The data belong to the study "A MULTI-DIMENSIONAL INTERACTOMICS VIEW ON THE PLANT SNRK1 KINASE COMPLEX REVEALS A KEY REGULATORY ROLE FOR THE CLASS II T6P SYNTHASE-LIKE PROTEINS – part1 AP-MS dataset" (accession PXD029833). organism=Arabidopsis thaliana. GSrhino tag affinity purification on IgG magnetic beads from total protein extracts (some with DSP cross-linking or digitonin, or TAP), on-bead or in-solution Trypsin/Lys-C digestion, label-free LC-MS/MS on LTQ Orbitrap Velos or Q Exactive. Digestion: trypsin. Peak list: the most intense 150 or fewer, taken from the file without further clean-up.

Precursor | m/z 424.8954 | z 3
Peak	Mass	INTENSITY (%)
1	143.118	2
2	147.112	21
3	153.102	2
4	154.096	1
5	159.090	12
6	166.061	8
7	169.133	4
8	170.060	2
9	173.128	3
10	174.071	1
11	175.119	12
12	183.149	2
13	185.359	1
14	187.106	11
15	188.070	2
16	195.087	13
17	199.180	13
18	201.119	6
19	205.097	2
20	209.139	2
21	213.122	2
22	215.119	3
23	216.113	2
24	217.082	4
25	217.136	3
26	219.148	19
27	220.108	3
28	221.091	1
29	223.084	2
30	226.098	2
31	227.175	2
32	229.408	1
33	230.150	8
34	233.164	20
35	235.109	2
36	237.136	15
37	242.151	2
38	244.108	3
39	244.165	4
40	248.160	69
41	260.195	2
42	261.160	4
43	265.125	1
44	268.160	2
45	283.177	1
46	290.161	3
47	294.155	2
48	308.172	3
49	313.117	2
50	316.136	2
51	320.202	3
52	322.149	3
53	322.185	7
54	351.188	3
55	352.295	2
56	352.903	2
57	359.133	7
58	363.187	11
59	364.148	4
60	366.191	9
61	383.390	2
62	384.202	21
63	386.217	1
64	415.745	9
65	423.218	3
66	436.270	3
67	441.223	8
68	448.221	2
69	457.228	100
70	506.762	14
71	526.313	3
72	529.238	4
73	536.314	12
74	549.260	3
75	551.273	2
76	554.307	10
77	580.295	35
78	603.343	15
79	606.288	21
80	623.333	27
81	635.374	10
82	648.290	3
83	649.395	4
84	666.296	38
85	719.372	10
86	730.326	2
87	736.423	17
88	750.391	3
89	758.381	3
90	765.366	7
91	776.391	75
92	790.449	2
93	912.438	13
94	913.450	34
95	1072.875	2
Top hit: IFVHGLGWDTK
Certainty: confident, 99%
Elemental formula: C61H89N15O15; Theoretical neutral mass: 1271.6663 Da; Explained intensity: 61%; Bonds covered: 10 of 10; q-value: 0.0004; Observed mass: 1271.664 Da; Residues whose order the peaks leave open: none
Marked peaks: y1 at 147.11, W immonium at 159.09, internal HG at 195.09, internal VH-CO at 209.14, internal GW-CO at 216.11, internal DT at 217.08, y2-H2O at 230.15, a2 at 233.16, internal VH at 237.14, internal GW at 244.11, y2 at 248.16, b2 at 261.16, internal VHG at 294.16, internal HGL at 308.17, internal GWD at 359.13, y3 at 363.19, internal FVH at 384.20, internal FVHG at 441.22, y8-H2O++ at 448.22, y8++ at 457.23, y9++ at 506.76, a5 at 526.31, y4 at 549.26, b5 at 554.31, y10++ at 580.30, y5 at 606.29, y6 at 719.37, y7-H2O at 758.38, y7 at 776.39, y8 at 913.45